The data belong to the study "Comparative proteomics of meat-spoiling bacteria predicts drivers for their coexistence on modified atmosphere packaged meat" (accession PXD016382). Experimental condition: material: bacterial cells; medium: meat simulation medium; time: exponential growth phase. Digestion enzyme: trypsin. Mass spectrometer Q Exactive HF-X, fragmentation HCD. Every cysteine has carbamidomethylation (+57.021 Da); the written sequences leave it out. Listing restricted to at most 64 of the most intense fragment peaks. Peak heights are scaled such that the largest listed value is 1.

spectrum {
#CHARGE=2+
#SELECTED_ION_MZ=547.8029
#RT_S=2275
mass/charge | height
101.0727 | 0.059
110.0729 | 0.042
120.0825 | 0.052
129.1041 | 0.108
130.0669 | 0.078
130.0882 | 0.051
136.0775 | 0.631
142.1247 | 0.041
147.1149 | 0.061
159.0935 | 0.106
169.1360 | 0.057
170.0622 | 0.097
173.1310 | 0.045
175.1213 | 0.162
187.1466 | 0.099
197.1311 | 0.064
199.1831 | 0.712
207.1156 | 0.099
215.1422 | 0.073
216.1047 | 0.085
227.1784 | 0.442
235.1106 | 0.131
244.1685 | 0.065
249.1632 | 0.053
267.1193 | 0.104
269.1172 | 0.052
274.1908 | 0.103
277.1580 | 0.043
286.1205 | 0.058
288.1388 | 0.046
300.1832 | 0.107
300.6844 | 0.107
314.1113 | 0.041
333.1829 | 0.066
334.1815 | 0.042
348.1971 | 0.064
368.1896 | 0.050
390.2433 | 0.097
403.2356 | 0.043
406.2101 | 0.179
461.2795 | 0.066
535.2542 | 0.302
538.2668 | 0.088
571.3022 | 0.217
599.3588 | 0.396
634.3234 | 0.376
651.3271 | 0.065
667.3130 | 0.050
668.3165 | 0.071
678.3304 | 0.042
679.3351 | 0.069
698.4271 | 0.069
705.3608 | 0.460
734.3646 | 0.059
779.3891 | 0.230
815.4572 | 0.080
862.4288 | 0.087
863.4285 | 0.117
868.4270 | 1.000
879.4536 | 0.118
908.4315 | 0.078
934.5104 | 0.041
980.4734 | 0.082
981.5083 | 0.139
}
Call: ILYAVESGSR
Reliability: near certain
Mods: none
Formula: C48H79N13O16
Mass error: +13.2 ppm
Share of listed intensity explained: 56%
Observed mass: 1093.591 Da
Order not shown by the fragments: S7-S9
Peak labels:
868.4270: y8
199.1831: a2
136.0775: imm Y
705.3608: y7
227.1784: b2
634.3234: y6
535.2542: y5
406.2101: y4
175.1213: y1
981.5083: y9
235.1106: int(YA)
207.1156: int(YA-CO)
390.2433: b3
461.2795: b4
348.1971: int(LYA)
249.1632: int(LY-CO)
277.1580: int(LY)
334.1815: int(YAV)